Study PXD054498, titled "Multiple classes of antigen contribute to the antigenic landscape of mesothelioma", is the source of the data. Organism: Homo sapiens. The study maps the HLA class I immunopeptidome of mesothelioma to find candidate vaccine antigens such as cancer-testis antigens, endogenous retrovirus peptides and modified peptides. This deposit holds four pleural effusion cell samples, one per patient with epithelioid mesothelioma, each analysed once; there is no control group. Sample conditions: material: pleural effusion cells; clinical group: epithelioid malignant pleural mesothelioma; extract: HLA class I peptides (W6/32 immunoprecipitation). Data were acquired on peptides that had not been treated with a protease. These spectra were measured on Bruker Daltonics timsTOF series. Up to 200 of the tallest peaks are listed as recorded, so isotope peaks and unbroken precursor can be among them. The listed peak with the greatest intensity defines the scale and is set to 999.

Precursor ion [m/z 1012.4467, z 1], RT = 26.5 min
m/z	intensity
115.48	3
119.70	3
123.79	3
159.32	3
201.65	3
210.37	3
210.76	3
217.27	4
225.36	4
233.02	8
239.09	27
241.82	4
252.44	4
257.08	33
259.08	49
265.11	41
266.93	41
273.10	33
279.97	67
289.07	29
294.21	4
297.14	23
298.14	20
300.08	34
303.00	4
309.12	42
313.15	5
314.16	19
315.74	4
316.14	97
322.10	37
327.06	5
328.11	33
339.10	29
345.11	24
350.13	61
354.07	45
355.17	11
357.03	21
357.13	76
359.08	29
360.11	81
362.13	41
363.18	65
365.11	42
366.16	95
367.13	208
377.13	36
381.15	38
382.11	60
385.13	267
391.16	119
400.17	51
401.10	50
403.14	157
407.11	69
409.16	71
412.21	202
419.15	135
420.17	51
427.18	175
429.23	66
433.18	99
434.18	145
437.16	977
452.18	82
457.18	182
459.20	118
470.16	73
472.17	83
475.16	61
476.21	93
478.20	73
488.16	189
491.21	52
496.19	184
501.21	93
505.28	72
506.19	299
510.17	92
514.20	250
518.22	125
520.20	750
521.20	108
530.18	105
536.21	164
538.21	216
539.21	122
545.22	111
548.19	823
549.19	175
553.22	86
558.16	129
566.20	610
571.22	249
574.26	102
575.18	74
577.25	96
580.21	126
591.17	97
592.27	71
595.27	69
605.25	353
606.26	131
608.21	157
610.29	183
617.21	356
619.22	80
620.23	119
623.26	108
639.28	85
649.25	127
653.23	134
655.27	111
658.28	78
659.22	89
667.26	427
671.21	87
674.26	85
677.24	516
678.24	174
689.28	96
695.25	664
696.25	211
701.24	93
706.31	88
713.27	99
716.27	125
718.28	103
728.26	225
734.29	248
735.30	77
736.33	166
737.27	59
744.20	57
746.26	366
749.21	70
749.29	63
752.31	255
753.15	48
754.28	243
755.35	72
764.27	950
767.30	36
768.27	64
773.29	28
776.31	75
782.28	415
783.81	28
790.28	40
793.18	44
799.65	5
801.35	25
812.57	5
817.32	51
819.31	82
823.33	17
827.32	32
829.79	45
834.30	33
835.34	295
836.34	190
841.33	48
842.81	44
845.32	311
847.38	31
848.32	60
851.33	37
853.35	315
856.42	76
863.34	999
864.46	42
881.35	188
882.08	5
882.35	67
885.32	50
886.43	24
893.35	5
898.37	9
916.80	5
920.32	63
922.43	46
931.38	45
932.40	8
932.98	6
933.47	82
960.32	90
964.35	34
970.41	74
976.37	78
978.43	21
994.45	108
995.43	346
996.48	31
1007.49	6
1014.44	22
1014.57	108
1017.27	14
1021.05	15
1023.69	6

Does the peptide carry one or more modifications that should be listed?
The answer is no.

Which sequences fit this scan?
EESGYESVL
Match probability: 99%

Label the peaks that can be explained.
mz,ion
259.08,b2
298.14,internal-ESV-H2O
316.14,internal-ESV
350.13,internal-GYE
385.13,b4-H2O
403.14,b4
429.23,y4-H2O
437.16,internal-ESGY
538.21,a5
539.21,a5+i
548.19,b5-H2O
549.19,b5-H2O+i
566.20,b5
592.27,y5-H2O
610.29,y5
667.26,a6
677.24,b6-H2O
678.24,b6-H2O+i
695.25,b6
696.25,b6+i
736.33,y7-H2O
754.28,a7
764.27,b7-H2O
782.28,b7
853.35,a8
863.34,b8-H2O
881.35,b8
882.35,b8+i
994.45,p-H2O
995.43,p-NH3

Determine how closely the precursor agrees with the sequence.
The calculated value is m/z 1012.4469, and the resulting error is -0.2 ppm.

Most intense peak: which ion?
The peak at m/z 863.34 is b8-H2O: the first 8 residues (EESGYESV), charge 1+ after loss of water.